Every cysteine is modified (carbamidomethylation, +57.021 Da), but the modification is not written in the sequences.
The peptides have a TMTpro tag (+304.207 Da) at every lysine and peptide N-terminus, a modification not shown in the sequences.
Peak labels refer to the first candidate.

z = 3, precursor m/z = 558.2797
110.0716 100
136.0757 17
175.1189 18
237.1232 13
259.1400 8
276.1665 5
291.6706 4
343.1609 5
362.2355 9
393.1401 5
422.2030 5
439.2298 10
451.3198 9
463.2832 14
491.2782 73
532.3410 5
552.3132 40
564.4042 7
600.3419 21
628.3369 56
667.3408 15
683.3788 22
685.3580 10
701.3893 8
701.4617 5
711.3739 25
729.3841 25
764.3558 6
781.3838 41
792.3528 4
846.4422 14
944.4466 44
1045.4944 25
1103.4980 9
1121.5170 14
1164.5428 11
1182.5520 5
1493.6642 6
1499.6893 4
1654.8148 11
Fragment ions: 175.12: y(1) +R | 276.17: y(2) +T | 439.23: y(3) +Y | 552.31: y(4) +L | 667.34: y(5) +D | 781.38: y(6) +N | 944.45: y(7) +Y | 1045.49: y(8) +T | 1182.55: y(9) +H | 362.24: b(1) +G | 491.28: b(2) +E | 628.34: b(3) +H | 729.38: b(4) +T | 1121.52: b(7) +YND | 259.14: y(2)-17 | 422.20: y(3)-17 | 764.36: y(6)-17 | 1164.54: y(9)-18 | 711.37: b(4)-18 | 1103.50: b(7)-18 | 463.28: a(2) | 600.34: a(3) | 701.39: a(4) | 343.16: NDL internal | 393.14: YND internal | 110.07: Imm-H | 136.08: Imm-Y
Putative IDs:
1. GEHTYNDLYTR - very strong
PTMs: only the fixed ones
Species: Python bivittatus
Measured neutral mass: 1671.817 Da
Order taken from the database: none

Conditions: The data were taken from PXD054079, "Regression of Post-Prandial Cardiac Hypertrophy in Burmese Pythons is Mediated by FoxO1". Source species: Python bivittatus. Sample conditions: material: heart ventricle tissue; mixed: pooled feeding timepoints (TMT multiplex). Protease for the digest: trypsin. Note that the instrument was Q Exactive HF-X. Fragment m/z values are singly charged equivalents where a charge could be assigned, and as recorded otherwise.